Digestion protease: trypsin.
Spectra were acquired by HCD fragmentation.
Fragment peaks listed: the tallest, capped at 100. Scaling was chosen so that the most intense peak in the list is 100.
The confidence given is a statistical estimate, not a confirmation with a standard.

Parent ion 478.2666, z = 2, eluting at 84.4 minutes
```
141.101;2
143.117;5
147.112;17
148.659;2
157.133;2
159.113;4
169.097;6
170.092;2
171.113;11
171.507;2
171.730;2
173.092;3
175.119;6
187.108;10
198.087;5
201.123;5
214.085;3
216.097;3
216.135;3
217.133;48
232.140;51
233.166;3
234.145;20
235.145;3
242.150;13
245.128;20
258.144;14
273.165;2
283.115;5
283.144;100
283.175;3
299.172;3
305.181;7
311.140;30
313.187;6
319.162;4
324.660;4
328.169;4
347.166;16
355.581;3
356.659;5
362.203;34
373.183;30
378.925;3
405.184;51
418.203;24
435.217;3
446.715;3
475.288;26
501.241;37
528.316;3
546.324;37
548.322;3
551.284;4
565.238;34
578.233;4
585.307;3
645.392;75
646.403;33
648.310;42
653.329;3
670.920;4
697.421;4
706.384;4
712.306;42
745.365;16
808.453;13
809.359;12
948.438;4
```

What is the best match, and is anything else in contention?
FYVALGASK
P(correct): 99%
Runners-up: none

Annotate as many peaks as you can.
y1 = 147.112 | y4-NH3²⁺ = 173.092 | GAS-H2O internal = 198.087 | GAS internal = 216.097 | y2-H2O = 216.135 | y2 = 234.145 | ALG internal = 242.150 | a2 = 283.144 | y3 = 305.181 | b2 = 311.140 | ALGA internal = 313.187 | y4 = 362.203 | y5 = 475.288 | y6-H2O = 528.316 | y6 = 546.324 | y7 = 645.392 | y8 = 808.453

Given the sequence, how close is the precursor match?
Since the calculated m/z is 478.2660, the error works out to +1.2 ppm.

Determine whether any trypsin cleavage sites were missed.
None.